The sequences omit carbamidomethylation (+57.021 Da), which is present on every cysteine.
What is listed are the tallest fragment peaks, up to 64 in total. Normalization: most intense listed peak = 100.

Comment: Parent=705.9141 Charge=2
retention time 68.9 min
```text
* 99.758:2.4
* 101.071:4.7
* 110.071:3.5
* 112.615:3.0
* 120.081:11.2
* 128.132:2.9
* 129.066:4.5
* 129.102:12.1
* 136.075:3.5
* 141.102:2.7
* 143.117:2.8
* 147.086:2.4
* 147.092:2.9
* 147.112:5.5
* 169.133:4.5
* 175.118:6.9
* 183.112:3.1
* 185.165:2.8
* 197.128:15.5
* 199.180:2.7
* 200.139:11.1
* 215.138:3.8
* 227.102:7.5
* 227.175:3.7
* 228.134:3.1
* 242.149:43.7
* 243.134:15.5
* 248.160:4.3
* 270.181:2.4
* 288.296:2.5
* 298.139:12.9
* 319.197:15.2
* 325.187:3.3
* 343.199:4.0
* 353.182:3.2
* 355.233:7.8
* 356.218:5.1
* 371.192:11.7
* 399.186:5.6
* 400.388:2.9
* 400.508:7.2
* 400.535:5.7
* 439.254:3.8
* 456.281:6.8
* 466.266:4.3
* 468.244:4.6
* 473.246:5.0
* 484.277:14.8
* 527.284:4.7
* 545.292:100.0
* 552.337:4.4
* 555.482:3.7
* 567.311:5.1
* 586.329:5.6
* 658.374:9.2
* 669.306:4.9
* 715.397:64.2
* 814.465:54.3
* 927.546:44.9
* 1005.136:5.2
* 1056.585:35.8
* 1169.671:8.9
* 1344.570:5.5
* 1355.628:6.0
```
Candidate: GALLEIVGLPEATK (99%)
Modifications: none
Calculated monoisotopic mass: 1409.8130 Da
Explained intensity: 74%
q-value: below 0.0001
From protein: Lupus la ribonucleoprotein, putative (C4QIH2)
Organism: Schistosoma mansoni
Peaks accounted for:
```text
* 99.758:2.4 <none>
* 101.071:4.7 <a2>
* 110.071:3.5 <none>
* 112.615:3.0 <none>
* 120.081:11.2 <none>
* 128.132:2.9 <none>
* 129.066:4.5 <b2>
* 129.102:12.1 <y1-H2O>
* 136.075:3.5 <none>
* 141.102:2.7 <none>
* 143.117:2.8 <none>
* 147.086:2.4 <none>
* 147.092:2.9 <none>
* 147.112:5.5 <y1>
* 169.133:4.5 <none>
* 175.118:6.9 <none>
* 183.112:3.1 <none>
* 185.165:2.8 <none>
* 197.128:15.5 <none>
* 199.180:2.7 <LL-CO internal>
* 200.139:11.1 <none>
* 215.138:3.8 <LE-CO internal>
* 227.102:7.5 <PE internal>
* 227.175:3.7 <LL internal>
* 228.134:3.1 <none>
* 242.149:43.7 <b3>
* 243.134:15.5 <LE internal>
* 248.160:4.3 <y2>
* 270.181:2.4 <IVG internal>
* 288.296:2.5 <none>
* 298.139:12.9 <PEA internal>
* 319.197:15.2 <y3>
* 325.187:3.3 <none>
* 343.199:4.0 <none>
* 353.182:3.2 <none>
* 355.233:7.8 <b4>
* 356.218:5.1 <LLE internal>
* 371.192:11.7 <none>
* 399.186:5.6 <PEAT internal>
* 400.388:2.9 <none>
* 400.508:7.2 <none>
* 400.535:5.7 <none>
* 439.254:3.8 <none>
* 456.281:6.8 <a5>
* 466.266:4.3 <b5-H2O>
* 468.244:4.6 <none>
* 473.246:5.0 <none>
* 484.277:14.8 <b5>
* 527.284:4.7 <y5-H2O>
* 545.292:100.0 <y5>
* 552.337:4.4 <none>
* 555.482:3.7 <none>
* 567.311:5.1 <none>
* 586.329:5.6 <none>
* 658.374:9.2 <y6>
* 669.306:4.9 <none>
* 715.397:64.2 <y7>
* 814.465:54.3 <y8>
* 927.546:44.9 <y9>
* 1005.136:5.2 <none>
* 1056.585:35.8 <y10>
* 1169.671:8.9 <y11>
* 1344.570:5.5 <none>
* 1355.628:6.0 <none>
```

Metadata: Organism: Schistosoma mansoni. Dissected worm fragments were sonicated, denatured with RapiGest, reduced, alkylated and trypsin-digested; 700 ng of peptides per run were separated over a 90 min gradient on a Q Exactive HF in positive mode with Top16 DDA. Sample conditions: material: esophageal fragment of adult worm; time: adult, 45 days after mouse infection. Enzyme used for proteolysis: trypsin. These spectra were measured on Q Exactive HF.